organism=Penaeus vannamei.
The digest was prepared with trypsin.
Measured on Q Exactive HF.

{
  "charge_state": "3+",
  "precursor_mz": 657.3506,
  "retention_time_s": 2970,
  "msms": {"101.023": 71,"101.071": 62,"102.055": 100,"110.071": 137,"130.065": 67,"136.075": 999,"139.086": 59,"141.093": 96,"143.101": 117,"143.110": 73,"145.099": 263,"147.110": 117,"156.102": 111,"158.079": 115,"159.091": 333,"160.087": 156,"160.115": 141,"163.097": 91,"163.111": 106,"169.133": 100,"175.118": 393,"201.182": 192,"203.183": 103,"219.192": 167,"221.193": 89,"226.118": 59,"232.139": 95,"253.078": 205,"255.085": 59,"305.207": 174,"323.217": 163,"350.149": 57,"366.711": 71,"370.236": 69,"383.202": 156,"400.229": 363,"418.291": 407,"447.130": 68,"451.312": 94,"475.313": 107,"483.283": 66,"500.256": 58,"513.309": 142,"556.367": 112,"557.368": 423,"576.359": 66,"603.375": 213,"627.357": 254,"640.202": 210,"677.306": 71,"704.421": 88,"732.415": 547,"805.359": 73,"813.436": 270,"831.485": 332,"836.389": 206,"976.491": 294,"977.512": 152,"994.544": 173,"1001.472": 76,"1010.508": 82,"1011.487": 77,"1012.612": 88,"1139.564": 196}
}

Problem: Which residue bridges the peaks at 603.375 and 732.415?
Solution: Spacing 129.040 -> glutamate (E), residue mass 129.043.

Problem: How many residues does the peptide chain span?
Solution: Residues: 13.

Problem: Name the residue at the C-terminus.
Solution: The residue is arginine (R).

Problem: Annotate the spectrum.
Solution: 101.071 (immonium Q), 102.055 (immonium E), 136.075 (immonium Y), 159.091 (immonium W), 175.118 (y1), 226.118 (int. PQ), 350.149 (int. YW), 383.202 (y3-NH3), 400.229 (y3), 418.291 (b1), 475.313 (b2), 513.309 (y4), 603.375 (b3), 627.357 (y5), 704.421 (a4), 732.415 (b4), 813.436 (y6), 831.485 (b5), 976.491 (y7), 977.512 (b6-NH3), 994.544 (b6), 1139.564 (y8)

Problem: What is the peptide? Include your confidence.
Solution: [+304.2054]-LGQEVYYWNLPQR
Conf.: very high, 99%

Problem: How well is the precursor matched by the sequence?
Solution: The calculated m/z equals 657.3528; accordingly, the error equals -3.3 ppm.